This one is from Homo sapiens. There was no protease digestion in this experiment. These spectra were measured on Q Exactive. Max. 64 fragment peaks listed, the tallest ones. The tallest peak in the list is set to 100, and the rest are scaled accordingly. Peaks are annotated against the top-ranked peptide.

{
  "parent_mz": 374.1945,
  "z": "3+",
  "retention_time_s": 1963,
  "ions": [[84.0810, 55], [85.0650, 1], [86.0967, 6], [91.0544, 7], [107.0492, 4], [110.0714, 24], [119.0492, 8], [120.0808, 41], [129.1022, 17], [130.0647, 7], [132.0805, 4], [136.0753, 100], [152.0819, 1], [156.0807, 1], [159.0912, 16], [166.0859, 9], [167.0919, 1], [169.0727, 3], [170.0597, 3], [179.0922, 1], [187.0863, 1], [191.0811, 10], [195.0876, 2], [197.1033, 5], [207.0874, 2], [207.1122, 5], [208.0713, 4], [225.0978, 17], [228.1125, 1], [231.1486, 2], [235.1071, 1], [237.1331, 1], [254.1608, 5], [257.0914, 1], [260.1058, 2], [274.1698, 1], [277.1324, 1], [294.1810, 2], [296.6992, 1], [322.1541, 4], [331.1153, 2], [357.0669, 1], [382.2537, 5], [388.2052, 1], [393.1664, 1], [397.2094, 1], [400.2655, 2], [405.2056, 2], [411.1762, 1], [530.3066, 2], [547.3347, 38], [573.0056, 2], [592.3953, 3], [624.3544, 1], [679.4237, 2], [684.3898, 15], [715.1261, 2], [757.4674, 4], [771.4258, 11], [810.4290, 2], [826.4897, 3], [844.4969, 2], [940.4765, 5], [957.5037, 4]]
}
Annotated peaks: 166.0859 y1, 294.1810 y2, 547.3347 y4, 274.1698 y4(2+), 684.3898 y5, 771.4258 y6, 957.5037 y7, 530.3066 y4-NH3, 940.4765 y7-NH3, 322.1541 a2, 197.1033 int. SH-CO, 207.0874 int. SH-H2O, 225.0978 int. SH, 254.1608 int. PR, 382.2537 int. PRK, 393.1664 int. WSH-H2O, 411.1762 int. WSH, 84.0810 immonium K-NH3, 110.0714 immonium H, 120.0808 immonium F, 136.0753 immonium Y, 159.0912 immonium W
Peptide candidates: {"YWSHPRKF": 0.99}
PTMs: none | Mass error: +0.2 ppm | Intensity explained: 73% | Cleavages seen: 6 of 7 | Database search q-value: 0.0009 | Source protein: Small ribosomal subunit protein uS14 (RPS29, P62273) | Position in protein: 7-14 | Taxon: Homo sapiens | Neutral mass: 1119.562 Da | Stretches of unproven order: P5-R6